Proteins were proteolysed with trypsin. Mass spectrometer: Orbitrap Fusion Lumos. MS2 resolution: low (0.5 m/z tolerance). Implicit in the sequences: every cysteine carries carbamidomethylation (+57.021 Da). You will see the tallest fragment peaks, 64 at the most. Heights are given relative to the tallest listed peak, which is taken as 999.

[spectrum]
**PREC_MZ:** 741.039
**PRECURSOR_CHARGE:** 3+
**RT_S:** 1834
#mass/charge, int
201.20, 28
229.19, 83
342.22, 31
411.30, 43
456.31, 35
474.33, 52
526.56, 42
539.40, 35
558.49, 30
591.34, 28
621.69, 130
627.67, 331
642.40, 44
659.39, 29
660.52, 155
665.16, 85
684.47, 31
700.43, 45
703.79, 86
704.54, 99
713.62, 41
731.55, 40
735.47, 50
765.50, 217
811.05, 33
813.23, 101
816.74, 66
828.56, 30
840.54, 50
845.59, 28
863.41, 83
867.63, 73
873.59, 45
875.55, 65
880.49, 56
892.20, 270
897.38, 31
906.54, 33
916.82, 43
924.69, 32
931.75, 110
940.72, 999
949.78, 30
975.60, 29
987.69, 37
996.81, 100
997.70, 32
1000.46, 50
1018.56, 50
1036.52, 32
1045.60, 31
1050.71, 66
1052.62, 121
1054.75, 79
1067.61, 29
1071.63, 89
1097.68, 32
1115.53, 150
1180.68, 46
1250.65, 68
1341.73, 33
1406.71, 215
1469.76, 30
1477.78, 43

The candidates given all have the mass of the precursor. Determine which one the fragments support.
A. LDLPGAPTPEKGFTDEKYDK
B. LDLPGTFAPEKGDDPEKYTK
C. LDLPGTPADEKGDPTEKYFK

Candidate B. b and y ions matched: 9 for A, 20 for B and 14 for C.

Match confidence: very high, 99%
Assignments: 201.20 a2 | 229.19 b2 | 342.22 b3 | 411.30 y3 | 539.40 y4 | 621.69 y17-H2O^3 or y17-NH3^3 | 627.67 y17^3 | 665.16 y18^3 | 703.79 y12^2 or y19^3 | 765.50 y6 | 813.23 y14^2 | 863.41 y15^2 or y7-NH3 | 880.49 y7 | 892.20 y16^2 | 931.75 y17-H2O^2 | 940.72 y17^2 | 987.69 b18^2 | 996.81 y18^2 | 1045.60 y19-H2O^2 | 1052.62 y9 | 1054.75 y19^2 | 1180.68 y10 | 1341.73 b13 | 1406.71 y12 | 1477.78 y13